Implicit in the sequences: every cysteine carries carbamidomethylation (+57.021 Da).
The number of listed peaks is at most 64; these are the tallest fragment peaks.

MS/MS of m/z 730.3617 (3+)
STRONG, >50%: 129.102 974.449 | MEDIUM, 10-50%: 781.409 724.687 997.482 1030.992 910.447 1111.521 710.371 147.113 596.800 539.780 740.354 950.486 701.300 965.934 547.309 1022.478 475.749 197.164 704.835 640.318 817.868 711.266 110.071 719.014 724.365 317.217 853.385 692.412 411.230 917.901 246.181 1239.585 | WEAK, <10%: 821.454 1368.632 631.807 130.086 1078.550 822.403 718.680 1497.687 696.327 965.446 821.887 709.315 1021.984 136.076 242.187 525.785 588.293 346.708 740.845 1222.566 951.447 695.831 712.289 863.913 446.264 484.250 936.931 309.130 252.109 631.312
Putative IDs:
  KLLEAHEEQNSEAYTEAVK [0.99]
Precursor error: -0.7 ppm
Intensity explained: 86%
Backbone bonds with an ion: 18 of 18
Residues whose order the peaks leave open: none
Peak labels: immonium H = 110.071; y1-18 = 129.102; y1-17 = 130.086; immonium Y = 136.076; y1 = 147.113; b2 = 242.187; y2 = 246.181; y3 = 317.217; b6^2 = 346.708; b7^2 = 411.230; y4 = 446.264; b8^2 = 475.749; b9^2 = 539.780; y5 = 547.309; b10-17^2 = 588.293; b10^2 = 596.800; b11-18^2 = 631.312; b11-17^2 = 631.807; b11^2 = 640.318; b6 = 692.412; b12-18^2 = 695.831; b12-17^2 = 696.327; b12^2 = 704.835; y6 = 710.371; precursor-18^3 = 724.365; precursor-17^3 = 724.687; b13^2 = 740.354; y7 = 781.409; y14^2 = 817.868; b7 = 821.454; b14^2 = 821.887; y15^2 = 853.385; y8 = 910.447; y16^2 = 917.901; b16^2 = 936.931; b8 = 950.486; y17-18^2 = 965.446; y17-17^2 = 965.934; y17^2 = 974.449; y9 = 997.482; b18^2 = 1021.984; y18-17^2 = 1022.478; y18^2 = 1030.992; b9 = 1078.550; y10 = 1111.521; y11-17 = 1222.566; y11 = 1239.585; y12 = 1368.632; y13 = 1497.687

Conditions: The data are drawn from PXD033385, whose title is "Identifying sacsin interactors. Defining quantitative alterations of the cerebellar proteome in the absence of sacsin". The study covers Homo sapiens and Mus musculus. Experimental condition: strain: C57BL/6; material: cerebellum; genotype: wild type; extract: whole tissue lysate (8 M urea); method: Orbitrap Exploris 480. The digestion used trypsin. Fragmentation by HCD.